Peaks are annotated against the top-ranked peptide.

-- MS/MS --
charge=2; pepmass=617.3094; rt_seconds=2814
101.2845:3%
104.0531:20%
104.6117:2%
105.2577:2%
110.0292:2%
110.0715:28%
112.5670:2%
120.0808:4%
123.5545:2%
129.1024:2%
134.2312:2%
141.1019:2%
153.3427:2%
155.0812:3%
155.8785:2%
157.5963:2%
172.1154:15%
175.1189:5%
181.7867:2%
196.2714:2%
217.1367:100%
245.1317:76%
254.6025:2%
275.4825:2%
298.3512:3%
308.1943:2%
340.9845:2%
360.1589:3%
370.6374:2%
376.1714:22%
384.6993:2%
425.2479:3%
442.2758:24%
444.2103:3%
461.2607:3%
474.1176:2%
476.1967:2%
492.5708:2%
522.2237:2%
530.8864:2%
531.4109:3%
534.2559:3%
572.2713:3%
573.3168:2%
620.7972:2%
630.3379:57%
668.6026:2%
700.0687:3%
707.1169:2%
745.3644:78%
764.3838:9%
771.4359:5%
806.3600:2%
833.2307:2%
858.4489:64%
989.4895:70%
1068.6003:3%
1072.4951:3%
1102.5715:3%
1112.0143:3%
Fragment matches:
mz,ion
175.1189,y1
442.2758,y4
573.3168,y5
630.3379,y6
745.3644,y7
858.4489,y8
989.4895,y9
1102.5715,y10
245.1317,b2
376.1714,b3
425.2479,y4-NH3
217.1367,a2
360.1589,MLD internal
104.0531,immonium M
Likeliest peptide: MLMLDGMPAVR, confident, 99%
Mods: none | Calculated mass: 1232.6080 Da | Matched intensity: 77% | Cleavages seen: 8 of 10 | Protein: Krueppel-like factor 12 (KLF12, Q9Y4X4) | Taxon: Homo sapiens | Order not shown by the fragments: P8-V10

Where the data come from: Origin (species): Homo sapiens. U2OS cells expressing lysine-deficient SUMO (K0-SUMO); SUMO-conjugated proteins purified, digested with Lys-C, SUMO-modified peptides enriched, measured unfractionated and in fractions F0-F6 on a Q Exactive HF. Recorded for this sample: strain: U2OS; material: cells; extract: SUMO-modified peptides enriched; method: Q Exactive HF, fractionated; fraction: fraction 5. Fragmentation type: HCD.